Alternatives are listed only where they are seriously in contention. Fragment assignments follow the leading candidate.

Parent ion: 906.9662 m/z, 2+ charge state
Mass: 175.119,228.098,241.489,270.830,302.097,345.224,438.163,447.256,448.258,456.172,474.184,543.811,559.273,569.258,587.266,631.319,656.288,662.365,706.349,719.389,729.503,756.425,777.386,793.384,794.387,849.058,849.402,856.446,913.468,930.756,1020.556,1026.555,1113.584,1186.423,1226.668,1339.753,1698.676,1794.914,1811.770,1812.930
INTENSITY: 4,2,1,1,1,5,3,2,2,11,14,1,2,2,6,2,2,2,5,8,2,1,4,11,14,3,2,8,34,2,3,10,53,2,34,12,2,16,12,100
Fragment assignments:
- y1, 175.12
- b3, 302.10
- y3, 345.22
- b5-H2O, 456.17
- b5, 474.18
- a6, 559.27
- b6-H2O, 569.26
- b6, 587.27
- y6, 662.37
- y7, 719.39
- y15²⁺, 756.43
- y8, 856.45
- y9, 913.47
- y10, 1026.56
- y11, 1113.58
- y12, 1226.67
- y13, 1339.75
- precursor, 1812.93
Best candidate: EGDTAILSLGHGSMVAVR, 0.99
Monoisotopic mass: 1811.9200 Da
Mass error: -1.2 ppm
Matched intensity: 77%
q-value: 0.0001
Species: Mus musculus
Order taken from the database: E1-D3, T4-A5, S13-V15, A16-V17

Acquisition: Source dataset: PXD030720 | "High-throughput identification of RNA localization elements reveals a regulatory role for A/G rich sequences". Organism: Mus musculus. Proteolysis was carried out with trypsin. Instrument of acquisition: Q Exactive HF. Multiply charged fragments may be listed at their singly charged m/z, since the data were charge-deconvoluted.